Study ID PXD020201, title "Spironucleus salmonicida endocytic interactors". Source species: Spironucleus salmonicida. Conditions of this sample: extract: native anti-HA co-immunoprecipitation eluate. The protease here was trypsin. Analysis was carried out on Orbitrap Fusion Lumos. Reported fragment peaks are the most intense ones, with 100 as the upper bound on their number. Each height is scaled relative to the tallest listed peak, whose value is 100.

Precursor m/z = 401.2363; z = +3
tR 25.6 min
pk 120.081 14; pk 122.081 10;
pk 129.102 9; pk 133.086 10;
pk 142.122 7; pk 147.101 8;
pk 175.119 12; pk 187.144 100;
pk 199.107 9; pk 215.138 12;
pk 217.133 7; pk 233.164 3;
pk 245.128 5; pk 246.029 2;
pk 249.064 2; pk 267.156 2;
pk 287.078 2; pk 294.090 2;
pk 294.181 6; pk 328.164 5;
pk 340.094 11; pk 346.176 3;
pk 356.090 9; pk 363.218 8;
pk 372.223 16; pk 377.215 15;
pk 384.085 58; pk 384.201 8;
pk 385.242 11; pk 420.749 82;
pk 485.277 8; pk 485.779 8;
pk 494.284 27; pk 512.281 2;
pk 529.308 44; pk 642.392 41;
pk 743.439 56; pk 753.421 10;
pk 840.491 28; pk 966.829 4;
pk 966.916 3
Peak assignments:
imm F: 120.081
y1: 175.119
a2: 187.144
int PT: 199.107
b2: 215.138
int FP-CO: 217.133
int FP: 245.128
int FPT-H2O: 328.164
int FPT: 346.176
y6-H2O(2+): 363.218
y6(2+): 372.223
y7(2+): 420.749
y8-H2O(2+): 485.277
y8-H2O(2+) iso1: 485.779
y8(2+): 494.284
y4-NH3: 512.281
y4: 529.308
y5: 642.392
y6: 743.439
y7: 840.491
Match: TIFPTIKPER
Probability: 0.99
Alternatives: none in contention
Elemental formula: C56H92N14O15
Precursor mass error: +0.3 ppm
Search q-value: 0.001
Taxon: Spironucleus salmonicida
Residues the ladder does not order: T1-I2, K7-E9